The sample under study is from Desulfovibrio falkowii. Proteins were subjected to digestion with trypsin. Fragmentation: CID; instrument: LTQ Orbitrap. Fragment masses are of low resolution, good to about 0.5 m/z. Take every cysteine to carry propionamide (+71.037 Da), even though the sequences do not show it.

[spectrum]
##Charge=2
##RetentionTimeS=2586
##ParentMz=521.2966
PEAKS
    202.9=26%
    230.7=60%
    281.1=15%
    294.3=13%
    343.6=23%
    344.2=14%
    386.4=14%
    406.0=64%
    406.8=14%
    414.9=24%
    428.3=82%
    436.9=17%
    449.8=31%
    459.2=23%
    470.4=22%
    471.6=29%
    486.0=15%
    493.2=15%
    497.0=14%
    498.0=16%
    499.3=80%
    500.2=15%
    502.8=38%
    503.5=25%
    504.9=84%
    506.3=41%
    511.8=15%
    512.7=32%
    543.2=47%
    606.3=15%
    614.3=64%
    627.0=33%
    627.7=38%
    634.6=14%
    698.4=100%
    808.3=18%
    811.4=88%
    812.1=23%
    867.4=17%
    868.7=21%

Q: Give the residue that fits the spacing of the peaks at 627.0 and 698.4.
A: The interval measures 71.4 and matches alanine (A), residue mass 71.0.

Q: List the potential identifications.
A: VMLAQAPGVR
Probability correct: 0.99
Could also be: -

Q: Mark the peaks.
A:
* 202.9 = a2
* 344.2 = b3
* 406.0 = y8 2+
* 414.9 = b4
* 428.3 = y4
* 499.3 = y5
* 500.2 = y5 iso1
* 543.2 = b5
* 614.3 = b6
* 627.0 = y6
* 698.4 = y7
* 811.4 = y8
* 867.4 = b9

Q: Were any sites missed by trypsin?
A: It has none.